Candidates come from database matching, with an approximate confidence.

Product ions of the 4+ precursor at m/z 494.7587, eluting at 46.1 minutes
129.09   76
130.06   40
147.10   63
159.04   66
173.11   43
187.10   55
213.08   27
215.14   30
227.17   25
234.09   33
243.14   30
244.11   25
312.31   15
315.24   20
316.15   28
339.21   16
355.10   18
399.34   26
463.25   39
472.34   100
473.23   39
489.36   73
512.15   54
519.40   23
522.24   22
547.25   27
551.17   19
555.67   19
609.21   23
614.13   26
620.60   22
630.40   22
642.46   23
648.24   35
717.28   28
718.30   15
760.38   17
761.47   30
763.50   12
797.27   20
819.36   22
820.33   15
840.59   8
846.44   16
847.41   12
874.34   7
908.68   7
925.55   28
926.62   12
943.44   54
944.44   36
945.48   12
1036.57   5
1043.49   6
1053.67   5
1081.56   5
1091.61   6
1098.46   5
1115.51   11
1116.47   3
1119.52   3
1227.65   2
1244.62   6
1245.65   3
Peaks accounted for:
m/z 129.09: y1-H2O
m/z 147.10: y1
m/z 159.04: a2
m/z 187.10: b2
m/z 339.21: y9 3+
m/z 472.34: y8 2+
m/z 630.40: y5 or b12 2+
m/z 717.28: y6
m/z 718.30: y6 isotope
m/z 763.50: y14-H2O 2+
m/z 846.44: y7
m/z 925.55: y8-H2O
m/z 926.62: y8-H2O isotope
m/z 943.44: y8
m/z 944.44: y8 isotope
m/z 1098.46: y10-NH3
m/z 1115.51: y10
m/z 1116.47: y10 isotope
m/z 1227.65: y11-NH3
m/z 1244.62: y11
m/z 1245.65: y11 isotope
Likeliest peptide: GEVFSVLETAPESHAFKK
ID confidence: almost certain
Molecular formula: C90H138N22O28
Theoretical neutral mass: 1975.0051 Da
Share of listed intensity explained: 39%
Bond coverage: 8 of 17
Precursor neutral mass: 1975.006 Da
Residues whose order the peaks leave open: G1-E2, V3-L7, S13-K17

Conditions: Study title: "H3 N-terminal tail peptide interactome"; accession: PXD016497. Organism of origin: Xenopus laevis. The sample: material: egg extract; extract: biotinylated H3.3 N-terminal tail peptide pull-down, streptavidin beads. The protease here was trypsin. Acquisition: HCD on Orbitrap Fusion. Low-resolution MS/MS; allow 0.5 m/z on fragment masses.